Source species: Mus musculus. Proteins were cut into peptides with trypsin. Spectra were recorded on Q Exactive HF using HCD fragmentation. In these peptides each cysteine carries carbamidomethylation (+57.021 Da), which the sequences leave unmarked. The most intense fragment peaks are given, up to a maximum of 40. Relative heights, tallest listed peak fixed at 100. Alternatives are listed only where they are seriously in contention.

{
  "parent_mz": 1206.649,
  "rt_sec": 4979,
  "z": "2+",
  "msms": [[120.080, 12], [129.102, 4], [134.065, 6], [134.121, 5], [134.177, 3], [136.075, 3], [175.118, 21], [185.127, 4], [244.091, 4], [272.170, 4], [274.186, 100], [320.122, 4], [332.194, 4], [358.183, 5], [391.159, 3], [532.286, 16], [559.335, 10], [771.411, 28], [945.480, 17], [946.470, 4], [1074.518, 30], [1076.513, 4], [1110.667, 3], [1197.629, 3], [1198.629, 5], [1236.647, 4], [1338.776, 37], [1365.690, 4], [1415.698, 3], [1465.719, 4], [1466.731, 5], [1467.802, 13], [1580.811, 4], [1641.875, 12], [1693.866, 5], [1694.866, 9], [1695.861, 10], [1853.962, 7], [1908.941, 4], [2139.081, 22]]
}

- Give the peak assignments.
  175.118 y1 | 274.186 y2 | 945.480 y8 | 1074.518 y9 | 1415.698 y12 | 1641.875 y14 | 1853.962 y16 | 185.127 b2 | 332.194 b3 | 559.335 b5 | 771.411 b7 | 1110.667 b10 | 1338.776 b12 | 1467.802 b13 | 2139.081 b19 | 1197.629 parent-H2O^2 | 120.080 Imm-F

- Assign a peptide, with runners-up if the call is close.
  ALFARPDLLLLDEPTNMLDVR
Match confidence: 99%